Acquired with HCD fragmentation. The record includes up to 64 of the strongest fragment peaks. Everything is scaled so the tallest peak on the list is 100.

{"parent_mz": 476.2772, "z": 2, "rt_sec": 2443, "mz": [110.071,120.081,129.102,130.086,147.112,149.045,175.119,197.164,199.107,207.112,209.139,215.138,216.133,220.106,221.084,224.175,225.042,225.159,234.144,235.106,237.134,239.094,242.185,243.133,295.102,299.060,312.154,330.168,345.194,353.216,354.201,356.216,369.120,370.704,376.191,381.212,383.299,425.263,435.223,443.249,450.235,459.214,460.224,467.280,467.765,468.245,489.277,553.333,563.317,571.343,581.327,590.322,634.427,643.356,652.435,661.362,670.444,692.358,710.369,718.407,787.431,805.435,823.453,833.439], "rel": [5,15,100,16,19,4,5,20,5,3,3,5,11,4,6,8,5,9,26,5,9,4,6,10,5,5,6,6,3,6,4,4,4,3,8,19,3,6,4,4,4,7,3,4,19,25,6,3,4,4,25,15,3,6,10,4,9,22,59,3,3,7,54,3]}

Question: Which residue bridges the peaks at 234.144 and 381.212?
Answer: That is a gap of 147.068, so it matches phenylalanine (F) (residue mass 147.068).

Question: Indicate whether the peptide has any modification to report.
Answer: Negative.

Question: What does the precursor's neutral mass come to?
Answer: 950.540 Da, which is the difference m/z − 1.00728 multiplied by 2.

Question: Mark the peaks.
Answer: y1-H2O 129.102, y6 710.369, y7 823.453, y2 234.144, y4 468.245, y5 581.327, y6-H2O 692.358, y3 381.212, precursor-NH3²⁺ 467.765, y1 147.112, y1-NH3 130.086, F immonium 120.081, y2-H2O 216.133, LE internal 243.133, b2-NH3 225.159, b2-H2O 224.175, b7 805.435, b2 242.185, b3-H2O 353.216, SF internal 235.106, LE-CO internal 215.138, LELS internal 443.249, LEL internal 356.216, b5 571.343, y5-H2O 563.317, b3-NH3 354.201, y4-H2O 450.235, LSFS internal 435.223, b6 718.407, SF-CO internal 207.112, b5-H2O 553.333, b7-H2O 787.431

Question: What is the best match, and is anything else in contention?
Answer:
1. KLELSFSK (very strong, 99%)

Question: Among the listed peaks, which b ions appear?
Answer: b2, b5, b6 and b7.